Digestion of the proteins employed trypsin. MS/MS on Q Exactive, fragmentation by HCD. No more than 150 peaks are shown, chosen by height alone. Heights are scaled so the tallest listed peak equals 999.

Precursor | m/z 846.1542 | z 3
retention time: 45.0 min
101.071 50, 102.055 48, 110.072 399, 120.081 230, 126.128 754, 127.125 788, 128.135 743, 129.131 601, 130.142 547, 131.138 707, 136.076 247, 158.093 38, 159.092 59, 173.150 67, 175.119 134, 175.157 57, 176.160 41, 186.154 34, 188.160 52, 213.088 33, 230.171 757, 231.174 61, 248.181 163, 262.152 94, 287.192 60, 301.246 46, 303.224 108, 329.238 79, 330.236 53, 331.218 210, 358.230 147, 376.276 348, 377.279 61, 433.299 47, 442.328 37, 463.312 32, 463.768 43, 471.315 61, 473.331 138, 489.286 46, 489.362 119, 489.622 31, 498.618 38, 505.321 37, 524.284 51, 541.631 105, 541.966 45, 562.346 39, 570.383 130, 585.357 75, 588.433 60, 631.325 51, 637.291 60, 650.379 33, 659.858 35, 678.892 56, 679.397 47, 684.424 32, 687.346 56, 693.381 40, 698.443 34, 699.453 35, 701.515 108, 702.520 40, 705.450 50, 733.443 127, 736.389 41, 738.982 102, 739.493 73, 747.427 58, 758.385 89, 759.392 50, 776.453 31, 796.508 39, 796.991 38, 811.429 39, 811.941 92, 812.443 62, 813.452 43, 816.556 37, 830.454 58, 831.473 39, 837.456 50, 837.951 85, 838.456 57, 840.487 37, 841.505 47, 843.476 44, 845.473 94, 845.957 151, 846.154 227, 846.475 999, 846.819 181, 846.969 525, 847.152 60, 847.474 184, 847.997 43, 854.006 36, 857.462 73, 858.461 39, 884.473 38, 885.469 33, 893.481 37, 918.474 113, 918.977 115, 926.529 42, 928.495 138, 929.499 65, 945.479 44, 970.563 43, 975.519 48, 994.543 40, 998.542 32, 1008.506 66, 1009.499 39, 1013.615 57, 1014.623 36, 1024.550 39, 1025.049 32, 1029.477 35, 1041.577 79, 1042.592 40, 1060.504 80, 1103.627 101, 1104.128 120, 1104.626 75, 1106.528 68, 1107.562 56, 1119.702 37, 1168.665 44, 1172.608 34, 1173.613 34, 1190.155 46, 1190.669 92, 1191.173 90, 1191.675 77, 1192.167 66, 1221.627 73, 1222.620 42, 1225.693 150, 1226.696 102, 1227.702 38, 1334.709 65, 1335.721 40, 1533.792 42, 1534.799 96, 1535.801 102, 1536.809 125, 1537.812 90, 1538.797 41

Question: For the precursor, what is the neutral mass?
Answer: 2535.441 Da, calculated as (m/z − 1.00728) × 3.

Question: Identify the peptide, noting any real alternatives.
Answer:
* (+229.16)-TPISSDDDK(+229.16)GFVDLVIK(+229.16), almost certain

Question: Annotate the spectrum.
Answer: y1 (376.28); y2 (489.36); y3 (588.43); y4 (701.52); y5 (816.56); y8 (1119.70); y9²⁺ (738.98); y10²⁺ (796.51); y11²⁺ (854.01); y14²⁺ (998.54); y16²⁺ (1103.63); b1 (331.22); b6 (830.45); b7 (945.48); b8 (1060.50); b11²⁺ (811.43); b13²⁺ (918.47); b15²⁺ (1024.55); a1 (303.22); precursor³⁺ (846.15); immonium F (120.08); whole tag (230.17); reporter (126.13); reporter (127.13); reporter (128.14); reporter (129.13); reporter (130.14); reporter (131.14); whole tag 13C (231.17); y1 13C (377.28); y4 13C (702.52); b13²⁺ 13C (918.98); b15²⁺ 13C (1025.05); y16²⁺ 13C (1104.13); y16²⁺ 13C2 (1104.63)

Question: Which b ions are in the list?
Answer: b1, b6, b7, b8, b11, b13 and b15.

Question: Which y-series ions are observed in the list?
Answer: y1, y2, y3, y4, y5, y8, y9, y10, y11, y14 and y16.

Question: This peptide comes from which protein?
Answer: NADH-cytochrome b5 reductase 3 (CYB5R3, P00387), residues 95 to 111.

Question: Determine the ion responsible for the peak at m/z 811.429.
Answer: Assignment for m/z 811.429: b11²⁺, i.e. the first 11 residues (TPISSDDDKGF), charge 2+.